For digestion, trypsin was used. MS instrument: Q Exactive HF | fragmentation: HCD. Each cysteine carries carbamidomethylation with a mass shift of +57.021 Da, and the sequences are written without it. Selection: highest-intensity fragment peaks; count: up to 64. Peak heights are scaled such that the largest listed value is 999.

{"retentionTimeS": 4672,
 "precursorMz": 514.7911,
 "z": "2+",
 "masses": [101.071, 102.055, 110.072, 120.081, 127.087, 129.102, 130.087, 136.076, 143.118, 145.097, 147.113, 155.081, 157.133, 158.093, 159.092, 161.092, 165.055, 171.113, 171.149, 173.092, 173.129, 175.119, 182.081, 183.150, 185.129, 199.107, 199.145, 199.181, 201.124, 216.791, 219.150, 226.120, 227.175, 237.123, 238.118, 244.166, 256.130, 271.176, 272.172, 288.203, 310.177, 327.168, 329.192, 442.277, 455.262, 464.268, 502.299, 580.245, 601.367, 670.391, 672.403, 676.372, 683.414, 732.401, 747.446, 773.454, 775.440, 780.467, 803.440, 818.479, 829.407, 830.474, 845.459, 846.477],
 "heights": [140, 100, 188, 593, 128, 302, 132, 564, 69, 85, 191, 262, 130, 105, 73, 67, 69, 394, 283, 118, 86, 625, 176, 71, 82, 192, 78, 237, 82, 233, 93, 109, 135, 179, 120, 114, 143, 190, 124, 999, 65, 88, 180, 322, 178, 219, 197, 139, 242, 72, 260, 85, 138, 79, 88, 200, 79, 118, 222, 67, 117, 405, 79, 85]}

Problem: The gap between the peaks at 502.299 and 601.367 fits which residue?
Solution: The separation is 99.068, consistent with valine (V) at residue mass 99.068.

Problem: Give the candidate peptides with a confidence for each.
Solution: TPGTAVVDLR (confident)

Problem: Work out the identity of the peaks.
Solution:
288.203  y2
175.119  y1
830.474  y8
171.113  a2
672.403  y6
601.367  y5
464.268  y9++
773.454  y7
502.299  y4
199.107  b2
271.176  y2-NH3
455.262  y9-H2O++
256.130  b3
238.118  b3-H2O
158.093  y1-NH3
327.168  internal PGTA

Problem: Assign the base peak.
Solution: That peak, m/z 288.203, is y2: the last 2 residues (LR), charge 1+.

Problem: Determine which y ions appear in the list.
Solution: y1, y2, y4, y5, y6, y7, y8 and y9.

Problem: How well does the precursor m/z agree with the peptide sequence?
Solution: The deviation from the calculated m/z of 514.7904 is +1.4 ppm.

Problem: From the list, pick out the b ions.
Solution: b2 and b3.